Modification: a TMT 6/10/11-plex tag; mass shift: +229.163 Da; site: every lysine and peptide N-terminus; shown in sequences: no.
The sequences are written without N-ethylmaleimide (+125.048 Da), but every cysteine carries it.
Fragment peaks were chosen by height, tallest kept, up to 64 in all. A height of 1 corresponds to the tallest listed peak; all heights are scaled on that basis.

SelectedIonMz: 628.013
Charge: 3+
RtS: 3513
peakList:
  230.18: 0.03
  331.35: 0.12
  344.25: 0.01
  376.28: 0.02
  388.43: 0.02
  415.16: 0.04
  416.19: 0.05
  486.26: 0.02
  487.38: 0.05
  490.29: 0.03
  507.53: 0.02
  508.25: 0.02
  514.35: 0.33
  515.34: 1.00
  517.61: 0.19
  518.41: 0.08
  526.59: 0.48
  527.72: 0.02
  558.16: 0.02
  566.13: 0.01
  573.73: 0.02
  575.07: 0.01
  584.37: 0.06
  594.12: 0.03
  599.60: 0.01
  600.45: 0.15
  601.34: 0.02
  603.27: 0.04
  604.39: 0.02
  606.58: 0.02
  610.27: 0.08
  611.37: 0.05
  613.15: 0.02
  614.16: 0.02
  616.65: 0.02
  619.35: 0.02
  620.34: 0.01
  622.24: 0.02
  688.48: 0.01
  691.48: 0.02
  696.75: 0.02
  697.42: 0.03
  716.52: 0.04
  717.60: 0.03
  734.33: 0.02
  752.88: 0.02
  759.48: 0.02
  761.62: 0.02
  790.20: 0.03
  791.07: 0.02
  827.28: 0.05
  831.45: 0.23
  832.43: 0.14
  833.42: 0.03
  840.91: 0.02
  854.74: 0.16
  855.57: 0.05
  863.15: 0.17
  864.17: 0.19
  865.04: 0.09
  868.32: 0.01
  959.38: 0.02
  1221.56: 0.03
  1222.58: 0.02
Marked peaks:
- 331.35: y3^2 +KER
- 526.59: y6^2 +QFD
- 696.75: y9^2 +LLD
- 761.62: y10^2 +E
- 490.29: b2 +ME
- 603.27: b3 +L
- 716.52: b4 +L
- 831.45: b5 +D
- 416.19: b5^2
- 1221.56: b8 +QFD
- 790.20: b9^2 +K
- 854.74: b10^2 +E
- 517.61: y6-H2O^2 or y6-NH3^2
- 622.24: p-H2O^3
- 604.39: b3 iso1
- 832.43: b5 iso1
- 1222.58: b8 iso1
Putative IDs: {"MELLDQFDKER": "99%"}
Mods: only the fixed ones
Molecular formula: C77[13C]8H138N18[15N]2O25S
Matched intensity: 35%
Taxon: Mus musculus
Precursor neutral mass: 1881.017 Da
Residues whose order the peaks leave open: Q6-D8

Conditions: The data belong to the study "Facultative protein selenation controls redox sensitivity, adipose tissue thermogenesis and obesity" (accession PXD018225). The sample comes from Mus musculus. Enzyme used for proteolysis: trypsin. Which instrument and fragmentation? LTQ Orbitrap Velos and CID. Expect fragment mass errors of up to 0.5 m/z.